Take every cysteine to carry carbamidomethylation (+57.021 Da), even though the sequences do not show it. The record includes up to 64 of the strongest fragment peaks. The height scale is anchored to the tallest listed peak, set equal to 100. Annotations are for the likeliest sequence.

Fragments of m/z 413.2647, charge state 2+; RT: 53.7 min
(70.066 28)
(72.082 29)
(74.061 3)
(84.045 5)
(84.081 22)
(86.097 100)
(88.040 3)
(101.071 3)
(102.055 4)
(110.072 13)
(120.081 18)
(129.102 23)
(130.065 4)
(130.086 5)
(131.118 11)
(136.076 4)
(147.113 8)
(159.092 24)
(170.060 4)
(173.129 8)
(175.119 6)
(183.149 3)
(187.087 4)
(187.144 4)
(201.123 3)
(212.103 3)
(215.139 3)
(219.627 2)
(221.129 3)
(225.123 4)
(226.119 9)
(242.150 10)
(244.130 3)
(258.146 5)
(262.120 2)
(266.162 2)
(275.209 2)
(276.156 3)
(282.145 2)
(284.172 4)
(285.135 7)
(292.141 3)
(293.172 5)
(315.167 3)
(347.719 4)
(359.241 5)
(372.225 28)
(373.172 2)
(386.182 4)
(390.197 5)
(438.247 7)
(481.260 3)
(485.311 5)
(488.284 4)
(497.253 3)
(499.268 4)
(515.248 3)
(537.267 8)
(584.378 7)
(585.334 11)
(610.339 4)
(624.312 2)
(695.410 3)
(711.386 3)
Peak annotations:
m/z 86.097: imm. L/I
m/z 72.082: imm. V
m/z 372.225: y3
m/z 70.066: imm. P
m/z 129.102: y1-H2O
m/z 84.081: imm. K-NH3
m/z 242.150: b2
m/z 226.119: internal-PQ
m/z 147.113: y1
m/z 584.378: y5
m/z 130.086: y1-NH3
m/z 258.146: y2-NH3
m/z 485.311: y4
m/z 84.045: imm. Q-NH3
m/z 225.123: b2-NH3
m/z 695.410: y6-NH3
m/z 101.071: imm. Q
Interpretation: LQVLPQK (prob. 98%)
Mods: none
Elemental formula: C38H68N10O10
Error: +3.5 ppm
Intensity explained: 56%
Cleavages seen: 4 of 6
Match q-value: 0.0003
Protein match: A-kinase anchor protein 9 (AKAP9, Q99996)
Position in protein: 3526-3532
Species: Homo sapiens
Measured neutral mass: 824.515 Da

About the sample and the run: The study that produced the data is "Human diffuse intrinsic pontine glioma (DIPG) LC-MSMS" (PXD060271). Sample: Homo sapiens. Sample conditions: material: cells; extract: anti-Flag immunoprecipitation. The proteins had been digested by trypsin. Data were collected with HCD fragmentation on Q Exactive HF.